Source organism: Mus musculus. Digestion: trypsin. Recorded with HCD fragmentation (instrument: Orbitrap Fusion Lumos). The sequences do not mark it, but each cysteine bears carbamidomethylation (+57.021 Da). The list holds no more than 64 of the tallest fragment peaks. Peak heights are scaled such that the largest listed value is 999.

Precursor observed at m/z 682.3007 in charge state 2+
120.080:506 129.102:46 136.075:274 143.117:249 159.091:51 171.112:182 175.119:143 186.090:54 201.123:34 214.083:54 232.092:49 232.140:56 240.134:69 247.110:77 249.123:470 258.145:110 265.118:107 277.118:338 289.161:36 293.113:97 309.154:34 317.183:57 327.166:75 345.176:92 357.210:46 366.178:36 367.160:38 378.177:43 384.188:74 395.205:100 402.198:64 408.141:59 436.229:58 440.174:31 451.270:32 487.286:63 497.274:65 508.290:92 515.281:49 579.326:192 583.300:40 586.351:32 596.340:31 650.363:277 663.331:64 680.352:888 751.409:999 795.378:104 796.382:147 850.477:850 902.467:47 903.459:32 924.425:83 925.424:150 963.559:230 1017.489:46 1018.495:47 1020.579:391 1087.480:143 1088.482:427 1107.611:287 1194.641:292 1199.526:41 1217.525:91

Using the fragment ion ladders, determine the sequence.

A precursor at m/z 682.3007 with charge 2+ means a neutral mass of 1362.587 Da.

y series, read from the C-terminus, starting from water plus a proton (19.018):
y1 175.119: +156.101 = R
y2 289.161: +114.042 = N
y3 436.229: +147.068 = F
y4 583.300: +147.071 = F
y5 680.352: +97.052 = P
y6 795.378: +115.026 = D
y7 924.425: +129.047 = E
y8 1087.480: +163.055 = Y
Last y ion to MH+: 276.11 = a gap that may be E + F (this step gives no order)

These singly charged ions give only part of the sequence: <276.11>YEDPFFNR.

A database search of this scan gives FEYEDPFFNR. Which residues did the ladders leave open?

The gap of 276.11 is FE, calculated 276.111.
The whole peptide comes to 1362.588 Da, against 1362.587 measured.

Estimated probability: 99%
Fragment ions:
175.119,y1
289.161,y2
436.229,y3
583.300,y4
680.352,y5
795.378,y6
924.425,y7
1087.480,y8
277.118,b2
663.331,y5-17
249.123,a2
408.141,internal-YED
120.080,imm. F
136.075,imm. Y
Probably mixed in: GLSSGLVTAALYGR [z=2] - b2 171.112, y2 232.140, b3 258.145, b4 345.176, y3 395.205, b5 402.198, y4 508.290, b6 515.281, y5 579.326, y6 650.363, y7 751.409, y8 850.477, y9 963.559, y10 1020.579, y11 1107.611, y12 1194.641